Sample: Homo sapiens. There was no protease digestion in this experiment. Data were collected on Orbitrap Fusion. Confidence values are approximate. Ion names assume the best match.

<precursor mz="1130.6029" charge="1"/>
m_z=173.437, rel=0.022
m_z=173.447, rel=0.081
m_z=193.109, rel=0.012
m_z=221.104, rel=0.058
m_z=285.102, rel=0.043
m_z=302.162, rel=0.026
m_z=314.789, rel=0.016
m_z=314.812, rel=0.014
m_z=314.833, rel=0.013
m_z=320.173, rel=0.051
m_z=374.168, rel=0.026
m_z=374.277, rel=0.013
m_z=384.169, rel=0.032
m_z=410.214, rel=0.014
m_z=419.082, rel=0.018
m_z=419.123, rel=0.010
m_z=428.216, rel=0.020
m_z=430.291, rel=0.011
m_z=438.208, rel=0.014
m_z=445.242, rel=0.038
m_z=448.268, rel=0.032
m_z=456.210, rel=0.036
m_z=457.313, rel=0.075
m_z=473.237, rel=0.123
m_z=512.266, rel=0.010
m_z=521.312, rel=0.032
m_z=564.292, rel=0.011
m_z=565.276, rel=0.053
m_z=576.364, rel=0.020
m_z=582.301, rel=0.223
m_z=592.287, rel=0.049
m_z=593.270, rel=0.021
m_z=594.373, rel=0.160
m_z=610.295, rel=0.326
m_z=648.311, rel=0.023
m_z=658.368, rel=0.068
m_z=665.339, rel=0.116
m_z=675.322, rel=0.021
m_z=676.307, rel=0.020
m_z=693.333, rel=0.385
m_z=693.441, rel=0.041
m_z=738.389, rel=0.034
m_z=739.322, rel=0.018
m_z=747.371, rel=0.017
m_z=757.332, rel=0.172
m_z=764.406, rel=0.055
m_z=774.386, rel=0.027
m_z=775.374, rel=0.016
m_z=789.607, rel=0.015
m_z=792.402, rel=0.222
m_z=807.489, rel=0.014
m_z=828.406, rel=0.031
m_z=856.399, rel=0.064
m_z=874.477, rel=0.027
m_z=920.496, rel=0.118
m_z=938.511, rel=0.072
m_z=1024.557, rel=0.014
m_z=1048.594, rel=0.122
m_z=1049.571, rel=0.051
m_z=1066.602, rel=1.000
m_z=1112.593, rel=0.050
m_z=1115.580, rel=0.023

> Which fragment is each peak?
374.277 -> y3 +VKK | 521.312 -> y4 +M(+15.99) | 658.368 -> y5 +H | 374.168 -> b4 | 473.237 -> b5 +V | 610.295 -> b6 +H | 757.332 -> b7 +M(+15.99) | 856.399 -> b8 +V | 457.313 -> y4-CH4SO | 594.373 -> y5-CH4SO | 693.441 -> y6-CH4SO | 807.489 -> y7-CH4SO | 456.210 -> b5-NH3 | 592.287 -> b6-H2O | 593.270 -> b6-NH3 | 693.333 -> b7-CH4SO | 739.322 -> b7-H2O | 792.402 -> b8-CH4SO | 920.496 -> b9-CH4SO | 445.242 -> a5 | 582.301 -> a6 | 828.406 -> a8 | 1066.602 -> parent-CH4SO | 1112.593 -> parent-H2O | 384.169 -> internal VHM(+15.99) | 438.208 -> internal SNVH | 512.266 -> internal HM(+15.99)VK

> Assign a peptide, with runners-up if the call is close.
* ATSNVHM(+15.99)VKK | 99%

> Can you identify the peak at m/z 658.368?
Peak m/z 658.368 -> y5: the last 5 residues (HMVKK), charge 1+.

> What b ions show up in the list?
b4, b5, b6, b7 and b8.

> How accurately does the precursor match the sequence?
With a calculated m/z of 1130.5987, the error comes to +3.8 ppm.

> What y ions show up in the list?
y3, y4 and y5.